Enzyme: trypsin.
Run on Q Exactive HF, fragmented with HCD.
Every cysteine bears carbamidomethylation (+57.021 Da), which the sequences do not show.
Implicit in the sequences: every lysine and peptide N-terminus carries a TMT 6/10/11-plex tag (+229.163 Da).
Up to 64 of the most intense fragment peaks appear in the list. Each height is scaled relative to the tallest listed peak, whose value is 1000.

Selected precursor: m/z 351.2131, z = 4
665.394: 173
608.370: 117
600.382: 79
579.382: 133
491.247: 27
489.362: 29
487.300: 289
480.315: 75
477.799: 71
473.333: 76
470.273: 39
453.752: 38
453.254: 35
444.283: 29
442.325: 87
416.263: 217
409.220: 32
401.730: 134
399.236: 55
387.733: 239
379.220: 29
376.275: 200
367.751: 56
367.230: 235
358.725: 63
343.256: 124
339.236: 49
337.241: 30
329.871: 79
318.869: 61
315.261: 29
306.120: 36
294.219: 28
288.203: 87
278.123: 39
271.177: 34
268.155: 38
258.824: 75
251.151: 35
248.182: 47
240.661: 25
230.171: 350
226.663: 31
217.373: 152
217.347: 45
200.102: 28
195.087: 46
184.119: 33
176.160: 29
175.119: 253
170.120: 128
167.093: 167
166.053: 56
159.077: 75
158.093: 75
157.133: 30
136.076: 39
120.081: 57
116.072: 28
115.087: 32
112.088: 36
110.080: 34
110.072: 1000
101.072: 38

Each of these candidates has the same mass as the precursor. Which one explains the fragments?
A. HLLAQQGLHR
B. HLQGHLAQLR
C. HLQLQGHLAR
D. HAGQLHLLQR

Answer: B (HLQGHLAQLR). b and y ions with a match: 5 for A, 13 for B, 6 for C and 4 for D.

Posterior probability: 0.99
Marked peaks: imm(Q) (101.072) | imm(H) (110.072) | imm(R-NH3) (112.088) | y1-NH3 (158.093) | internal GH-CO (167.093) | y1 (175.119) | b1++ (184.119) | internal GH (195.087) | internal AQ (200.102) | intact tag (230.171) | b2++ (240.661) | internal HL (251.151) | b5+++ (268.155) | y2-NH3 (271.177) | y2 (288.203) | a1 (339.236) | b1 (367.230) | y3-NH3 (399.236) | b5++ (401.730) | y3 (416.263) | y8-NH3++ (453.254) | y8-NH3++ isotope (453.752) | y4-NH3 (470.273) | b2 (480.315) | y4 (487.300) | y5 (600.382) | b3 (608.370) | b4 (665.394)